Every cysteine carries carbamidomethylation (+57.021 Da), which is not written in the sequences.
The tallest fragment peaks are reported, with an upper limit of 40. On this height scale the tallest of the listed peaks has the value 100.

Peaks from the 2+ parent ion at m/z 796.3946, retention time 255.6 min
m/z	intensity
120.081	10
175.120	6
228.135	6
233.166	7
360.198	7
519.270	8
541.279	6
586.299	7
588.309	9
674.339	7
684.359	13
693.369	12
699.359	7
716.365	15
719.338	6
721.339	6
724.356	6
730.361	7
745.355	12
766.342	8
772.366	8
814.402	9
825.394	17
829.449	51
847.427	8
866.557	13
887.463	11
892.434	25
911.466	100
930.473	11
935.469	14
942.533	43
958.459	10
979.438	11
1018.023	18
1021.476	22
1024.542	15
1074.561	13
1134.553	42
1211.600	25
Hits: no reliable match
Observed mass: 1590.775 Da

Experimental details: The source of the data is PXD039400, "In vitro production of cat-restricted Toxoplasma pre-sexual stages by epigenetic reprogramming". Species listed for the study: Homo sapiens and Toxoplasma gondii RH. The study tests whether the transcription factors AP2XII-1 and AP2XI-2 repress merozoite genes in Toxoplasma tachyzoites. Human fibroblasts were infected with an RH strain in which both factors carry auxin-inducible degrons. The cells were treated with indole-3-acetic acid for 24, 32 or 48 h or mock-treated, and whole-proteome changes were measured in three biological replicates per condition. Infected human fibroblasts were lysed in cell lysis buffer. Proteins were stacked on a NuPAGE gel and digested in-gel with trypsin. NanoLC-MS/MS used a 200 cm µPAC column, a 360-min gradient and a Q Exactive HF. Sample details: strain: RH AP2XII-1 mAID / AP2XI-2 mAID; material: infected human foreskin fibroblast cells; genotype: AP2XII-1 and AP2XI-2 conditional double knockdown (auxin-inducible degron); treatment: indole-3-acetic acid (AP2 depletion); time: 48 h; medium: DMEM with 10% fetal bovine serum. Proteolysis: trypsin. The measurements were made on Q Exactive HF.